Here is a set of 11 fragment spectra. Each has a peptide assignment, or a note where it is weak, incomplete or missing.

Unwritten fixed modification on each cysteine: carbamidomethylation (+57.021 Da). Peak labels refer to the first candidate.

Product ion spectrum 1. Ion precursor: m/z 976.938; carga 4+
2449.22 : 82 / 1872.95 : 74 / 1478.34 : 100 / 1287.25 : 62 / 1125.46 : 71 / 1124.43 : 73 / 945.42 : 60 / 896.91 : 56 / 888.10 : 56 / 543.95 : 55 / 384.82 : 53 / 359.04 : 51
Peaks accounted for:
m/z 1124.43: y11
m/z 945.42: y18^2
m/z 896.91: y17^2
Likeliest peptide: CNGSGSIVKESVERDPDNAPVTHMTVSSCPQCGGSGK
Est. probability: 60%

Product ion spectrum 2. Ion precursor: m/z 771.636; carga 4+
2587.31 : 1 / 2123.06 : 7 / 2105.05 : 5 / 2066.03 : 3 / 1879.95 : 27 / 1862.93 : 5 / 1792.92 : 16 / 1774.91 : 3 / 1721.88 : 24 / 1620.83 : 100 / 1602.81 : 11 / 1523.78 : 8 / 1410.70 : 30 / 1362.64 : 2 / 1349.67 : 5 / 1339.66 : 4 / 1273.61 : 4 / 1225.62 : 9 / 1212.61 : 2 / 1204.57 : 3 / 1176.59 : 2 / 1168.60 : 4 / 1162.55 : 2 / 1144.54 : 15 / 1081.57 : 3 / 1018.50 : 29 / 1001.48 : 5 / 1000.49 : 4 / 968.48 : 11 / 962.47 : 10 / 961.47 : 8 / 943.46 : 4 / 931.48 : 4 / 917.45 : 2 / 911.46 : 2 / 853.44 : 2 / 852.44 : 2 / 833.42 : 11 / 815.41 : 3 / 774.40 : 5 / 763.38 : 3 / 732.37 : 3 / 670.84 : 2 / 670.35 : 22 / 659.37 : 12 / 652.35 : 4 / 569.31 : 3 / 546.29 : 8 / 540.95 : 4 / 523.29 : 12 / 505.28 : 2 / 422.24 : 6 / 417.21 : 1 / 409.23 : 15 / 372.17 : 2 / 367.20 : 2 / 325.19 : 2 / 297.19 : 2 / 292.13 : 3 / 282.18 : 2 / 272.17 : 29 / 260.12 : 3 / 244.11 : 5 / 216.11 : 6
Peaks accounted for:
m/z 1018.50: y9
m/z 1879.95: y16
m/z 1721.88: b16
m/z 1792.92: b17
m/z 968.48: b18-NH3^2
m/z 1862.93: y16-NH3
m/z 1001.48: y9-NH3
m/z 1000.49: y9-H2O
m/z 1273.61: y11-H2O
m/z 2066.03: b19
m/z 1774.91: b17-H2O
m/z 1204.57: b12
m/z 1176.59: a12
m/z 917.45: y8
m/z 852.44: b16-H2O^2
m/z 1362.64: y12
m/z 417.21: y3
Likeliest peptide: RAGKNPM[+15.9949]GFAASILYQACITSGENINQR
Est. probability: 55%

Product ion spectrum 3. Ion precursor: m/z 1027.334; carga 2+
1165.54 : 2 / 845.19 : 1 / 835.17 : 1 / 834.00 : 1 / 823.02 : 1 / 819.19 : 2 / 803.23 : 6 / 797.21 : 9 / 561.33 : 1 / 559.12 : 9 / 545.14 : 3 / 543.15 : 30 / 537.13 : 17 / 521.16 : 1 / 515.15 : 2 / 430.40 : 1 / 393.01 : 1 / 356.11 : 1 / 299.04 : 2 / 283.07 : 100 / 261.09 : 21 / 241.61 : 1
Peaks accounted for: none
Likeliest peptide: unknown

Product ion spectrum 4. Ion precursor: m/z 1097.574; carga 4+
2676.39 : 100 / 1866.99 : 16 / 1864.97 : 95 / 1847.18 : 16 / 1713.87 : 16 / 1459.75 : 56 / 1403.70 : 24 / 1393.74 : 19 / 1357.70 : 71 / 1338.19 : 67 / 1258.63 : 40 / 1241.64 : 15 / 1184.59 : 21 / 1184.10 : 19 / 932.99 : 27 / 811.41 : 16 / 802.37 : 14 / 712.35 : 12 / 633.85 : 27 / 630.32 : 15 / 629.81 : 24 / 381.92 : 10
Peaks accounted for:
m/z 1864.97: y16
m/z 1357.70: b12
m/z 1338.19: y25^2
m/z 1258.63: b11
m/z 932.99: y16^2
m/z 629.81: b11^2
Likeliest peptide: VLETIKDDLACVIIEPVLGGAGCVPPAKGYLEGLQEFCKK
Est. probability: 60%

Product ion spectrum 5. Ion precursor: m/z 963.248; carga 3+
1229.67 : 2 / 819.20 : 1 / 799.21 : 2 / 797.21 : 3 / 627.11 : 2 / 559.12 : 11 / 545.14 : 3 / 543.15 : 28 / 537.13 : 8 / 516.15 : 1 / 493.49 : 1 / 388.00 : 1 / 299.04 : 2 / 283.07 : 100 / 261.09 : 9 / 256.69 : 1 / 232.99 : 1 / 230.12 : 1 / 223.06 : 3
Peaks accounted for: none
Likeliest peptide: not identified

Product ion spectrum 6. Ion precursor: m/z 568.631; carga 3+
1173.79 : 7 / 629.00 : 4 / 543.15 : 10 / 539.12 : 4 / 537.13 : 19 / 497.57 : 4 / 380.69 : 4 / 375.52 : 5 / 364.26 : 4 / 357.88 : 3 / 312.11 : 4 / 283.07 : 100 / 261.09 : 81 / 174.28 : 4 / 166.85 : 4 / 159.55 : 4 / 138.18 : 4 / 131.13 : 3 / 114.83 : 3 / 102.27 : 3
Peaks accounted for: none
Likeliest peptide: unidentified

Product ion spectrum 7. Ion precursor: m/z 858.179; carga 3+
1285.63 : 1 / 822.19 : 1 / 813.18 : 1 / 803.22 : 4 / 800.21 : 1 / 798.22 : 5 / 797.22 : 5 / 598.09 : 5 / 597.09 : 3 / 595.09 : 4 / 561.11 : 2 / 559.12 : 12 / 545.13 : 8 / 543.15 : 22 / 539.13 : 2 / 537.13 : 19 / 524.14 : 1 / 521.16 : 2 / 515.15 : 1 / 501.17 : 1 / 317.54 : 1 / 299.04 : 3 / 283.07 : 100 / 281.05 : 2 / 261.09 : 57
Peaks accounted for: none
Likeliest peptide: no reliable match

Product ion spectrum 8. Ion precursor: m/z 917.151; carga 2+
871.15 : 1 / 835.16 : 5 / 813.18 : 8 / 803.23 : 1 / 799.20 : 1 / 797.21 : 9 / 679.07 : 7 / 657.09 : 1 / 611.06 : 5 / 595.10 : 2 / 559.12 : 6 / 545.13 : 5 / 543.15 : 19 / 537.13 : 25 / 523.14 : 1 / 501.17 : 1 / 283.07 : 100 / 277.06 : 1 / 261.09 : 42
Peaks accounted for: none
Likeliest peptide: no peptide assigned

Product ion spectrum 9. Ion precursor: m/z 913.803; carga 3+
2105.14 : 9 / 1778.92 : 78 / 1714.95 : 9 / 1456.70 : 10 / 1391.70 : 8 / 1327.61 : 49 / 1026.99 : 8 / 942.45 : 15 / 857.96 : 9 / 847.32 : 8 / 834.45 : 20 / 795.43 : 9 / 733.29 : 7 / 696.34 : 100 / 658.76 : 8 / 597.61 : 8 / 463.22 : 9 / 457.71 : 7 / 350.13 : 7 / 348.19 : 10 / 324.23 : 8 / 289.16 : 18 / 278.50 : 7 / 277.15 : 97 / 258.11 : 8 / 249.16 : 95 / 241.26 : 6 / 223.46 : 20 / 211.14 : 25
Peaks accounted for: none
Likeliest peptide: none found

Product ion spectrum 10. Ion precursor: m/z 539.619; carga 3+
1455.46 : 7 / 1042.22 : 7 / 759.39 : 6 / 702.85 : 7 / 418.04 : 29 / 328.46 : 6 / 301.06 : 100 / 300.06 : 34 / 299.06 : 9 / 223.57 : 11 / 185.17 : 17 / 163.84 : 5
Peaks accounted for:
m/z 185.17: a2
m/z 702.85: y11^2
m/z 759.39: y12^2
Likeliest peptide: VLLREDCAEDRLK
Est. probability: 60%

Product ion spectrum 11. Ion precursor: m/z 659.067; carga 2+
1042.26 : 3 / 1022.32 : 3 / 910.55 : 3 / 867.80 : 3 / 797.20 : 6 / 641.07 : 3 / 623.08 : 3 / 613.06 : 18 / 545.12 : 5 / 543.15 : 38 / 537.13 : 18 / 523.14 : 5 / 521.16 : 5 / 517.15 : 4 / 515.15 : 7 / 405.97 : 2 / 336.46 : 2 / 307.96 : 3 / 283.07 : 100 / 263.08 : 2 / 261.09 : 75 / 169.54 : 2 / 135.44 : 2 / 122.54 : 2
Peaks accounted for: none
Likeliest peptide: no reliable match

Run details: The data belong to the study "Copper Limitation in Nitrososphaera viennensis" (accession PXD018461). Derived from Nitrososphaera viennensis EN76. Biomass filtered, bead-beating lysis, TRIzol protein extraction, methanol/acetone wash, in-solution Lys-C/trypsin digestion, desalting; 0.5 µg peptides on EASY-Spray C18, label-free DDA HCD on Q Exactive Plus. Digestion of the proteins employed trypsin. The spectra were recorded on Q Exactive Plus. The software merged each recognised isotope cluster into one peak at charge 1.